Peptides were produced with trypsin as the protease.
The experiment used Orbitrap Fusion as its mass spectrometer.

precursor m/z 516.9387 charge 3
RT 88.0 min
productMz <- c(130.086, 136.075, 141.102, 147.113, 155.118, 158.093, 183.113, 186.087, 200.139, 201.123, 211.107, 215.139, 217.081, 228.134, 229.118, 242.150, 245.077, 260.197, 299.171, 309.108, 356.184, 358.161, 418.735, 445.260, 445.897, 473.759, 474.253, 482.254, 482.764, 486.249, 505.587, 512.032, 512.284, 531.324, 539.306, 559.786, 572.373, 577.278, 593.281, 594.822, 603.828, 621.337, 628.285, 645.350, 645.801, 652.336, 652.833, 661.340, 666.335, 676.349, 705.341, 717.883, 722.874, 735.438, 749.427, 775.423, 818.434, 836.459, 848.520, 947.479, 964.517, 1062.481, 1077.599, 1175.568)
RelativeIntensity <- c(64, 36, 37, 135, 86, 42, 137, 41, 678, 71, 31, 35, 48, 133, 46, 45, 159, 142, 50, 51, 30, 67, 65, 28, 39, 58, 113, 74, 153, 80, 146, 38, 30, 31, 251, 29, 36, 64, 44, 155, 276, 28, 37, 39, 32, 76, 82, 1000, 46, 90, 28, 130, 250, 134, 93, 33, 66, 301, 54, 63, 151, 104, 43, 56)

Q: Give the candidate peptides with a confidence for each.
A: NLDELQSGFREIK, probability 95%

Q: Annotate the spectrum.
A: 147.113 y1 | 260.197 y2 | 749.427 y6 | 836.459 y7 | 418.735 y7++ | 964.517 y8 | 482.764 y8++ | 1077.599 y9 | 539.306 y9++ | 603.828 y10++ | 661.340 y11++ | 717.883 y12++ | 228.134 b2 | 130.086 y1-NH3 | 473.759 y8-H2O++ | 474.253 y8-NH3++ | 594.822 y10-H2O++ | 652.336 y11-H2O++ | 652.833 y11-NH3++ | 211.107 b2-NH3 | 200.139 a2 | 201.123 int. LD-CO | 217.081 int. DE-CO | 229.118 int. LD | 242.150 int. LQ | 245.077 int. DE | 358.161 int. LDE